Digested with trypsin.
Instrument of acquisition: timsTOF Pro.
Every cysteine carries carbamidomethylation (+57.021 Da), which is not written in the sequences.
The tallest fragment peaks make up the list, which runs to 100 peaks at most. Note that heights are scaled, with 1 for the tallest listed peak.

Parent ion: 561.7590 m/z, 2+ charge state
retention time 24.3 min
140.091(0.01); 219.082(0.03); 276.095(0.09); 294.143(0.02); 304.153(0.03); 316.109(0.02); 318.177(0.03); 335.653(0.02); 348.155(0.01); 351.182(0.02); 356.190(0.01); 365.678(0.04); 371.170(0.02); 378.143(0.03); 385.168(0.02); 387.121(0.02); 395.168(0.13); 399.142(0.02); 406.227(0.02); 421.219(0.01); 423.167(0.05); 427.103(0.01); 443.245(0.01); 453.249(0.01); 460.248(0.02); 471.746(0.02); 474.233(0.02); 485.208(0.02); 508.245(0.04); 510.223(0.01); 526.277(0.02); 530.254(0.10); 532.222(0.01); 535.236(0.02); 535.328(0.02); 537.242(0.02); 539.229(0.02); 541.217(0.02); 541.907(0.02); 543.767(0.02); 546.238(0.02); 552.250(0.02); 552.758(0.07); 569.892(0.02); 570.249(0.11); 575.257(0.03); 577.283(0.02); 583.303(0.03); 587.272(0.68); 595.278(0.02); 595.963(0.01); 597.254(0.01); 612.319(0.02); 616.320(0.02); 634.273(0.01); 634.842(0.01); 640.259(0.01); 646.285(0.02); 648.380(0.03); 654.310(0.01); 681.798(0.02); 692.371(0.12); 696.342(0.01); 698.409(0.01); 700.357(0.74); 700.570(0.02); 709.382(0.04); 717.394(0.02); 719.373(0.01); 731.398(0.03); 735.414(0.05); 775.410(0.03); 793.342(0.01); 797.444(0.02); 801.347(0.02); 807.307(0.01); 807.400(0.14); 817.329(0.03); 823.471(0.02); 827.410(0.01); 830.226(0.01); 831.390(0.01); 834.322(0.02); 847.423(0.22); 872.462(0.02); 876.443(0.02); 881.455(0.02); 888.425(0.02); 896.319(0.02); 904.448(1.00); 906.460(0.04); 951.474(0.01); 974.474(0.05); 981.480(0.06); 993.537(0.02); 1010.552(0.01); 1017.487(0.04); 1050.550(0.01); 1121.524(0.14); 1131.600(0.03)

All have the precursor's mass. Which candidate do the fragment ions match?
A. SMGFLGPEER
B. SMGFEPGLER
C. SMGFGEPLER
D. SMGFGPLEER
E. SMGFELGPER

SMGFLGPEER (A). For the b and y ions, the match counts are 8 for A, 5 for B, 5 for C, 5 for D and 5 for E.

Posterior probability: 99%
What each peak is:
* 219.082 = b2
* 276.095 = b3
* 294.143 = y5²⁺
* 318.177 = int(GFL)
* 423.167 = b4
* 530.254 = y4
* 552.758 = parent-H2O²⁺
* 570.249 = y5-NH3
* 575.257 = b6-H2O
* 587.272 = y5
* 700.357 = y6
* 801.347 = b8-H2O
* 847.423 = y7
* 904.448 = y8
* 1017.487 = y9-H2O